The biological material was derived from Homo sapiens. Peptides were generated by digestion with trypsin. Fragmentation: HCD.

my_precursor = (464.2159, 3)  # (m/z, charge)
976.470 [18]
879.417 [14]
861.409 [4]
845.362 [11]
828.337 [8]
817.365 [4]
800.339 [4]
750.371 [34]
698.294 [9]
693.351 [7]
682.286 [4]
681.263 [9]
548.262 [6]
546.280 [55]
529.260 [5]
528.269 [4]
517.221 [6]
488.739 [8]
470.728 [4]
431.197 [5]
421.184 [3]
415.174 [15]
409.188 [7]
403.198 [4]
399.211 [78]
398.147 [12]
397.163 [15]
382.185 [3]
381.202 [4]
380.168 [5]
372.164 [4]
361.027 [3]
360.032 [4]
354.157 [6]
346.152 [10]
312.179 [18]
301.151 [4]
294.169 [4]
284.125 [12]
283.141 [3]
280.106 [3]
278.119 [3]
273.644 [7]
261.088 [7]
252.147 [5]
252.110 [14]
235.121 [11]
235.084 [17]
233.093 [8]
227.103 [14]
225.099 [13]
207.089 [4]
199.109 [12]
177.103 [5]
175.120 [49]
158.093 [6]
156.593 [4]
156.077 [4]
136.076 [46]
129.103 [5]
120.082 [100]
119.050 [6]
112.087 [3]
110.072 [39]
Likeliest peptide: YNHPQ(+0.98)GFFSHR (99%)
Formula: C64H83N19O17; Share of listed intensity explained: 85%; Taxon: Homo sapiens; Precursor neutral mass: 1389.626 Da
What each peak is:
Imm-H	110.072
Imm-R-NH3	112.087
Imm-F	120.082
Imm-Y	136.076
y2++	156.593
y1-NH3+	158.093
y1+	175.120
int. PQ(+0.98)-CO	199.109
int. SH-H2O	207.089
int. SH	225.099
int. PQ(+0.98)	227.103
int. HP	235.121
int. NH	252.110
b2-NH3+	261.088
y4++	273.644
int. PQ(+0.98)G	284.125
y2-H2O+	294.169
y2+	312.179
y3-H2O+	381.202
y3-NH3+	382.185
b3-H2O+	397.163
b3-NH3+	398.147
y3+	399.211
b3+	415.174
int. HPQ(+0.98)G	421.184
int. PQ(+0.98)GF	431.197
y8++	488.739
y4-H2O+	528.269
y4-NH3+	529.260
y4+	546.280
y9-H2O++	548.262
b6-NH3+	681.263
y5+	693.351
b6+	698.294
y6+	750.371
a7+	817.365
b7-NH3+	828.337
b7+	845.362
y7-H2O+	861.409
y7+	879.417
y8+	976.470